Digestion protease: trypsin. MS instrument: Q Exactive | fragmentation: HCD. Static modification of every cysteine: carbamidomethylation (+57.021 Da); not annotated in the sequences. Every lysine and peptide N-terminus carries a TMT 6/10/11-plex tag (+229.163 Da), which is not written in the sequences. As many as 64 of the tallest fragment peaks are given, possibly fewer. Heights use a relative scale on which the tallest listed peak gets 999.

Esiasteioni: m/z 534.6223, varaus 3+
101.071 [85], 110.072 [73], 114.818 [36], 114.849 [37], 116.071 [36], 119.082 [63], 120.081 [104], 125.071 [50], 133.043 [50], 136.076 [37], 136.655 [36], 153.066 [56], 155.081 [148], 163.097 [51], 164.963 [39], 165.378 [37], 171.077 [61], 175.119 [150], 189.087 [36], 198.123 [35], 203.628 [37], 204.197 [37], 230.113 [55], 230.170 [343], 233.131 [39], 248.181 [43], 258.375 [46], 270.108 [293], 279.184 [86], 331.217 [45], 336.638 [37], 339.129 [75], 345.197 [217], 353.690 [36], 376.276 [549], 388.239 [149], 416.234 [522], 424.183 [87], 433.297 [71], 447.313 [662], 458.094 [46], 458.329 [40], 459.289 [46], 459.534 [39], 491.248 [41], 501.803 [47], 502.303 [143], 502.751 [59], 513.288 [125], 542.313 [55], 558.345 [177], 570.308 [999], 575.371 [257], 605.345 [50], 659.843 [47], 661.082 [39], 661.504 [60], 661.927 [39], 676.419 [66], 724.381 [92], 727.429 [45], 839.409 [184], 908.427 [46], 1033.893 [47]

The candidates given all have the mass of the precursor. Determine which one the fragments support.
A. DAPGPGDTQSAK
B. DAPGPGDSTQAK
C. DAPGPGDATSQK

Result: B, DAPGPGDSTQAK. Matching b and y ions: 8 for A, 10 for B and 7 for C.

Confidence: very strong, 99%
Peak annotations:
- immonium Q, 101.071
- internal PG, 155.081
- internal ST-H2O, 171.077
- internal ST, 189.087
- internal TQ, 230.113
- cleaved tag, 230.170
- internal PGD, 270.108
- b1, 345.197
- y1, 376.276
- a2, 388.239
- b2, 416.234
- internal PGPGD, 424.183
- y2, 447.313
- b3, 513.288
- a4, 542.313
- y3-NH3, 558.345
- b4, 570.308
- y3, 575.371
- y4, 676.419
- b6, 724.381
- b7, 839.409
- b8-H2O, 908.427